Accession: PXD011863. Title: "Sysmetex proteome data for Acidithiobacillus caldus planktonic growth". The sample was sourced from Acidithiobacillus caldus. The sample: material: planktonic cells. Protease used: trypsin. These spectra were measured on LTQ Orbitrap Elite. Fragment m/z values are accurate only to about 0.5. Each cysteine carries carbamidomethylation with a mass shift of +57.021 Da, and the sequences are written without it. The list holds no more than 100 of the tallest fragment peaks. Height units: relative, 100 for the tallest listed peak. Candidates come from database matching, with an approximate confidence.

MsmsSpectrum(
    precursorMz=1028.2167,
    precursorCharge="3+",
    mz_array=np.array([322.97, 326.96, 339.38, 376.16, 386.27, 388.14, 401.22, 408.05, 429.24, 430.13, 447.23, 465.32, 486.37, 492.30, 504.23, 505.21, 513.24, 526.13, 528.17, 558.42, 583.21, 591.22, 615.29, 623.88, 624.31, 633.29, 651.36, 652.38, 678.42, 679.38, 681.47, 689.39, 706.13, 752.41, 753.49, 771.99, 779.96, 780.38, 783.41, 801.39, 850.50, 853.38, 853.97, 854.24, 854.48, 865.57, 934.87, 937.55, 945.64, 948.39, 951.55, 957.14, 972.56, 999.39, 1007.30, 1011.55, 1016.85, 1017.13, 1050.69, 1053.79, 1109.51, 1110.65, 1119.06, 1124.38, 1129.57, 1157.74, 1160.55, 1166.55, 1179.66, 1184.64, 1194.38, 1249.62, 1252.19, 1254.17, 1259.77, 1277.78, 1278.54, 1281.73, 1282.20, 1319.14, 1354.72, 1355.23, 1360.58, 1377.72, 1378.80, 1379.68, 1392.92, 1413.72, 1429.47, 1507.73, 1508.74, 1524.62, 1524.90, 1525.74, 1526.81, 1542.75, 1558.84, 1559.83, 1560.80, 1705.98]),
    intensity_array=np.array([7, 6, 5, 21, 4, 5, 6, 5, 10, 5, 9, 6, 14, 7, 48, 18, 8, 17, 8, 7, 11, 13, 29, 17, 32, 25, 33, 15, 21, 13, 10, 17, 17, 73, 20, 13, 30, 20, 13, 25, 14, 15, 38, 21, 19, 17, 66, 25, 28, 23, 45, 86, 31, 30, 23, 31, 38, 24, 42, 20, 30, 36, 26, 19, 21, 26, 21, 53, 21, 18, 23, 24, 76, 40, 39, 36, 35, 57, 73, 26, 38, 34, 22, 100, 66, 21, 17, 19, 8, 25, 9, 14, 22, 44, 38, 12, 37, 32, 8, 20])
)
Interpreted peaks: y3 +TQK (376.16), y4 +A (447.23), y5 +G (504.23), y6 +F (651.36), y7 +T (752.41), y8 +I (865.57), y10 +NA (1050.69), y12 +VQ (1277.78), y15 +PAI (1558.84), y15^2+ (779.96), y16 +F (1705.98), y16^2+ (853.38), b4 (408.05), b14 (1377.72), b15 +F (1524.90), b20^2+ (1017.13), b22^2+ +NA (1109.51), b23^2+ +I (1166.55), y4-H2O (429.24), y5-H2O (486.37), b6-H2O (591.22), b15-NH3 (1507.73), y6 isotope (652.38), y7 isotope (753.49), b14 isotope (1378.80), b15-NH3 isotope (1508.74), y15 isotope (1559.83)
Sequence: PVPNNSNAIAANTIFPAIVQNAITFGATQK (confidence 90%)
Mods: none
Formula: C138H220N38O42
Calculated mass: 3081.6247 Da
Matched intensity: 32%
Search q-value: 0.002
Measured neutral mass: 3081.628 Da
Specificity: one end was not made by the enzyme
Order not shown by the fragments: P1-N4, N5-I14, P16-I18, V19-Q20, N21-A22, T28-K30